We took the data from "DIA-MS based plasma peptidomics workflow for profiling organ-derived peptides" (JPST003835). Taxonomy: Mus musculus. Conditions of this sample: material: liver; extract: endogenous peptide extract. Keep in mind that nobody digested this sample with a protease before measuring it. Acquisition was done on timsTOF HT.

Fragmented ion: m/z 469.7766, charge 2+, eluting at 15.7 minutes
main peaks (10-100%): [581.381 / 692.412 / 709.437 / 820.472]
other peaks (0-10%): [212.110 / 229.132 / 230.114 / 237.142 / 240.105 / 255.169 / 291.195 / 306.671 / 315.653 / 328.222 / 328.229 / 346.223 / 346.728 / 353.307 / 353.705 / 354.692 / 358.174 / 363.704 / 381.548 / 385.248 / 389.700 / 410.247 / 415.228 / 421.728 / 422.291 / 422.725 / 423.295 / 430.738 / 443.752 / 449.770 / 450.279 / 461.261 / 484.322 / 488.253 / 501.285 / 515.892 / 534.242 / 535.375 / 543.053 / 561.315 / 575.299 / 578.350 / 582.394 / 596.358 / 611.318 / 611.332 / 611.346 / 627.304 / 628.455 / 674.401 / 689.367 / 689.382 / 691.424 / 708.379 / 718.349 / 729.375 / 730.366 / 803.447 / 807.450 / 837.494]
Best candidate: TQQPRPVL
Estimated probability: 0.99
Not ruled out: none close
Modified residues: none; Calculated monoisotopic mass: 937.5345 Da; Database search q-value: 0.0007; From protein: H/ACA ribonucleoprotein complex subunit 3 (Nop10, Q9CQS2); Residues: 57-64
Fragment annotation: b2 230.114 | y5^2+ 291.195 | y3 328.222 | b6^2+ 354.692 | b3 358.174 | precursor-NH3^2+ 461.261 | y4 484.322 | y5 581.381 | b5 611.332 | y6-NH3 692.412 | b6 708.379 | y6 709.437 | b7 807.450 | y7-NH3 820.472 | y7 837.494